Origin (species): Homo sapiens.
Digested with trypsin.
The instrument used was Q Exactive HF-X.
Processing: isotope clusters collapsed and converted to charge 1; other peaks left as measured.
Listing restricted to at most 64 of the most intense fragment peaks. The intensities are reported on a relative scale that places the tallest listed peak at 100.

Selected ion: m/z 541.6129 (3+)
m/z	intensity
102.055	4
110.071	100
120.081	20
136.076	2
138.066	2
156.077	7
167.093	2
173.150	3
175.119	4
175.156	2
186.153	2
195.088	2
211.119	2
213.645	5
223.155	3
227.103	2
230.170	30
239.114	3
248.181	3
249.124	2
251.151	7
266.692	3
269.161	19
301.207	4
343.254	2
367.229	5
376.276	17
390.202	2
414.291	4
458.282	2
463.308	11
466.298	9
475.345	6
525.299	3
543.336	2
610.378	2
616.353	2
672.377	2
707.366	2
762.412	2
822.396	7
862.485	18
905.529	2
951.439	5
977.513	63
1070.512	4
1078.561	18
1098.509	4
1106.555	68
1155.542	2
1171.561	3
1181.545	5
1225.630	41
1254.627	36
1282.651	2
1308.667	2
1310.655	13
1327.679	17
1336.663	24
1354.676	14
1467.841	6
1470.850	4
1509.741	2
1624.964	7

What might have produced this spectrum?
- [TMT6plex]-C[Carbamidomethyl]K[TMT6plex]DDEFTHL [95%]

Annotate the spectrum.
[(269.161, "y2"), (390.202, "b1"), (862.485, "b3"), (977.513, "b4"), (1106.555, "b5"), (1354.676, "b7"), (251.151, "y2-18"), (1336.663, "b7-18"), (1078.561, "a5"), (211.119, "internal TH-28"), (239.114, "internal TH"), (249.124, "internal FT"), (102.055, "immonium E"), (110.071, "immonium H"), (120.081, "immonium F"), (230.170, "intact tag")]

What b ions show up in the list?
b1, b3, b4, b5 and b7.